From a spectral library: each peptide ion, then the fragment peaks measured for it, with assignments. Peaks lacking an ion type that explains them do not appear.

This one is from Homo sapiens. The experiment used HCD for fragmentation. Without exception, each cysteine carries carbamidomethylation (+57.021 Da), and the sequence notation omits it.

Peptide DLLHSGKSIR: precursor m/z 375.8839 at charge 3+
m/z 110.071 (I 24) <immonium H>
m/z 175.119 (I 8) <y1>
m/z 188.120 (I 2) <y3^2+>
m/z 197.102 (I 1) <internal HS-CO>
m/z 201.123 (I 100) <a2>
m/z 223.155 (I 9) <internal LH-CO>
m/z 225.099 (I 6) <internal HS>
m/z 229.118 (I 9) <b2>
m/z 243.654 (I 1) <y4-NH3^2+>
m/z 251.150 (I 28) <internal LH>
m/z 262.153 (I 3) <y7^3+>
m/z 280.678 (I 1) <y5^2+>
m/z 288.204 (I 5) <y2>
m/z 299.846 (I 3) <y8^3+>
m/z 324.196 (I 7) <y6^2+>
m/z 337.543 (I 3) <y9^3+>
m/z 338.183 (I 3) <internal LHS>
m/z 369.878 (I 2) <precursor-H2O^3+>
m/z 370.212 (I 2) <precursor-NH3^3+>
m/z 383.719 (I 19) <y7-H2O^2+>
m/z 392.725 (I 69) <y7^2+>
m/z 410.214 (I 2) <internal HSGK>
m/z 440.261 (I 12) <y8-H2O^2+>
m/z 449.267 (I 47) <y8^2+>
m/z 503.334 (I 2) <y4>
m/z 505.809 (I 4) <y9^2+>
m/z 560.351 (I 15) <y5>
m/z 629.375 (I 4) <y6-H2O>
m/z 630.358 (I 2) <y6-NH3>
m/z 647.383 (I 61) <y6>
m/z 784.448 (I 3) <y7>
Confidence in the match: near certain

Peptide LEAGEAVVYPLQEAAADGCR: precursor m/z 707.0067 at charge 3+
m/z 175.119 (I 27) <y1>
m/z 215.138 (I 48) <a2>
m/z 240.097 (I 8) <internal EAG-H2O>
m/z 243.133 (I 79) <b2>
m/z 244.092 (I 38) <internal ADG>
m/z 258.108 (I 62) <internal EAG>
m/z 314.170 (I 15) <b3>
m/z 329.143 (I 29) <internal QEA>
m/z 339.202 (I 56) <internal PLQ>
m/z 357.173 (I 8) <internal GEAV>
m/z 371.191 (I 14) <b4>
m/z 374.209 (I 18) <internal YPL>
m/z 392.174 (I 100) <y3>
m/z 468.244 (I 16) <internal PLQE>
m/z 480.201 (I 26) <y9-H2O^2+>
m/z 502.264 (I 7) <internal YPLQ>
m/z 507.197 (I 41) <y4>
m/z 571.271 (I 19) <b6>
m/z 578.234 (I 54) <y5>
m/z 594.275 (I 20) <y11^2+>
m/z 649.271 (I 77) <y6>
m/z 675.808 (I 8) <y12^2+>
m/z 720.308 (I 90) <y7>
m/z 769.409 (I 30) <b8>
m/z 849.349 (I 90) <y8>
m/z 932.469 (I 20) <b9>
m/z 960.386 (I 22) <y9-NH3>
m/z 977.408 (I 63) <y9>
m/z 1090.493 (I 22) <y10>
m/z 1187.544 (I 48) <y11>
m/z 1350.609 (I 14) <y12>
Confidence in the match: near certain